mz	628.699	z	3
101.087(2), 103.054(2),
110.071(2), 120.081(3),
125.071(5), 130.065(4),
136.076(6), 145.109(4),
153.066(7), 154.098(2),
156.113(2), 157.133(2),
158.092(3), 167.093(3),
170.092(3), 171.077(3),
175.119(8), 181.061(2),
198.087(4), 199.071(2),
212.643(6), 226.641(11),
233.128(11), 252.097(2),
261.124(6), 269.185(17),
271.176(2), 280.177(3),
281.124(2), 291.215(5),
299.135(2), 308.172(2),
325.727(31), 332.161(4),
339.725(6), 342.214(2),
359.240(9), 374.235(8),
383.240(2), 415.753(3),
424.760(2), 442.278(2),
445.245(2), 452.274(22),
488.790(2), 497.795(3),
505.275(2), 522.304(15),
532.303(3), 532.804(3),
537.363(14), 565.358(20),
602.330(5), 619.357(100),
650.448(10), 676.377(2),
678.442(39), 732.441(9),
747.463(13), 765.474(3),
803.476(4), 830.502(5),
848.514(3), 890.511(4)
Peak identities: 175.12 -> y(1) +R, 359.24 -> y(3) +AL, 522.30 -> y(4) +Y, 619.36 -> y(5) +P, 732.44 -> y(6) +I, 803.48 -> y(7) +A, 890.51 -> y(8) +S, 452.27 -> b(2) +[iTRAQ4plex]-IH[Carbamidomethyl], 226.64 -> b(2)(2+), 565.36 -> b(3) +L, 678.44 -> b(4) +I, 339.73 -> b(4)(2+), 765.47 -> b(5) +S, 383.24 -> b(5)(2+), 497.80 -> b(7)(2+) +TQ, 158.09 -> y(1)-NH3, 271.18 -> y(2)-NH3, 342.21 -> y(3)-NH3, 505.28 -> y(4)-NH3, 602.33 -> y(5)-NH3, 747.46 -> b(5)-H2O, 374.24 -> b(5)-H2O(2+), 848.51 -> b(6)-H2O, 424.76 -> b(6)-H2O(2+), 488.79 -> b(7)-H2O(2+), 532.30 -> b(8)-H2O(2+), 537.36 -> a(3), 650.45 -> a(4), 233.13 -> int PY-CO, 261.12 -> int PY, 280.18 -> int H[Carbamidomethyl]L-CO, 308.17 -> int H[Carbamidomethyl]L, 332.16 -> int PYA, 445.25 -> int AIPY, 110.07 -> immonium H, 136.08 -> immonium Y, 145.11 -> intact tag, 532.80 -> b(8)-H2O(2+)+i
Match: [iTRAQ4plex]-IH[Carbamidomethyl]LISTQSAIPYALR (confidence 75%)

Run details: The sample originates from Homo sapiens. Conditions of this sample: material: brain vessel tissue; groups in itraq mix: control and three intracranial aneurysm subgroups (pooled). For digestion, trypsin was used. The instrument was LTQ Orbitrap, and the fragmentation method was HCD.